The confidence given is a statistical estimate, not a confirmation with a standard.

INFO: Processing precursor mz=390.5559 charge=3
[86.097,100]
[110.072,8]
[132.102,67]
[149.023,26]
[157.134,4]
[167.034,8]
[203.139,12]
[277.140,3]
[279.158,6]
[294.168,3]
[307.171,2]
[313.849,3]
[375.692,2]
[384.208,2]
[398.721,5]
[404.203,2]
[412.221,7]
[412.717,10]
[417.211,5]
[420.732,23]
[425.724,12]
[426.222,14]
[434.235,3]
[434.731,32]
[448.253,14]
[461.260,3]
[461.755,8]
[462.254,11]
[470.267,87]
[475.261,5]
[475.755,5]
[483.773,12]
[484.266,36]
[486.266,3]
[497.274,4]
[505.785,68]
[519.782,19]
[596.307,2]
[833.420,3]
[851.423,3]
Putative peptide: HRYRPGTVAL - 99%
Molecular formula: C52H84N18O13; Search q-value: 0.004; Measured neutral mass: 1168.646 Da
Peak assignments:
[86.097,100] imm. L/I
[110.072,8] imm. H
[132.102,67] y1
[149.023,26] ?
[157.134,4] ?
[167.034,8] ?
[203.139,12] y2
[277.140,3] b2-NH3
[279.158,6] ?
[294.168,3] b2
[307.171,2] b4^2
[313.849,3] ?
[375.692,2] b6-NH3^2
[384.208,2] b6^2
[398.721,5] ?
[404.203,2] ?
[412.221,7] ?
[412.717,10] ?
[417.211,5] ?
[420.732,23] ?
[425.724,12] b7-H2O^2
[426.222,14] b7-NH3^2
[434.235,3] ?
[434.731,32] b7^2
[448.253,14] ?
[461.260,3] ?
[461.755,8] ?
[462.254,11] ?
[470.267,87] ?
[475.261,5] b8-H2O^2
[475.755,5] b8-NH3^2
[483.773,12] ?
[484.266,36] b8^2
[486.266,3] ?
[497.274,4] ?
[505.785,68] ?
[519.782,19] b9^2
[596.307,2] b4-NH3
[833.420,3] ?
[851.423,3] b7-NH3

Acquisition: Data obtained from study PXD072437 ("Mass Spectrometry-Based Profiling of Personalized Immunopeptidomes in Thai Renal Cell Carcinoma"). The specimen is from Homo sapiens. Recorded for this sample: material: kidney tumour tissue; clinical group: renal cell carcinoma; extract: HLA class I immunopeptides (W6/32 immunoprecipitation); fraction: 1. No protease was added before measurement. Which instrument? Q Exactive HF.